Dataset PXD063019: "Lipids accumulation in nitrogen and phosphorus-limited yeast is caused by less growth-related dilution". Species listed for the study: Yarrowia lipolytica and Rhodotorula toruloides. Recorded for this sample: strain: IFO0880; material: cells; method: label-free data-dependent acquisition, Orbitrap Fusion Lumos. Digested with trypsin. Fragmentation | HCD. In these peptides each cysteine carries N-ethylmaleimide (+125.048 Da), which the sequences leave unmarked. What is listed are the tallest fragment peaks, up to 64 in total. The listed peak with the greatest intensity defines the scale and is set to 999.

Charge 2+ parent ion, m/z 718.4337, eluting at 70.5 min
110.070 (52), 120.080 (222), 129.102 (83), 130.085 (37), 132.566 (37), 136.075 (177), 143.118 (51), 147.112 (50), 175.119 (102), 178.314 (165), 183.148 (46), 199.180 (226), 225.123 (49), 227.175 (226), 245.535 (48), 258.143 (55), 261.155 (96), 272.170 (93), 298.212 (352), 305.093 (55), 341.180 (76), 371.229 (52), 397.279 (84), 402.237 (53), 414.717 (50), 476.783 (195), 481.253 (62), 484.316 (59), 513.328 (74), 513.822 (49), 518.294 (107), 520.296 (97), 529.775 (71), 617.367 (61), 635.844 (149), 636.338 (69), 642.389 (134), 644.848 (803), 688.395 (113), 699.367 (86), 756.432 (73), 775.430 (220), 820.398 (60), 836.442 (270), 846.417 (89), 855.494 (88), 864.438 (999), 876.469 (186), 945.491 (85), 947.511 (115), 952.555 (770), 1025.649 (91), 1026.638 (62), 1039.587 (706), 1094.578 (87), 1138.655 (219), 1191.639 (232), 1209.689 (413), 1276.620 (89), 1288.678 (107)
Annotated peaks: 175.119 is y1 | 642.389 is y6 | 756.432 is y7 | 855.494 is y8 | 952.555 is y9 | 476.783 is y9++ | 1039.587 is y10 | 520.296 is y10++ | 1138.655 is y11 | 1209.689 is y12 | 227.175 is b2 | 298.212 is b3 | 397.279 is b4 | 484.316 is b5 | 199.180 is a2 | 258.143 is int(AVS) | 371.229 is int(IAVS)
Candidate: LIAVSPVNPVTGIR (99%)
Modifications: none
Formula: C65H114N18O18
Share of listed intensity explained: 40%
Bond coverage: 8 of 13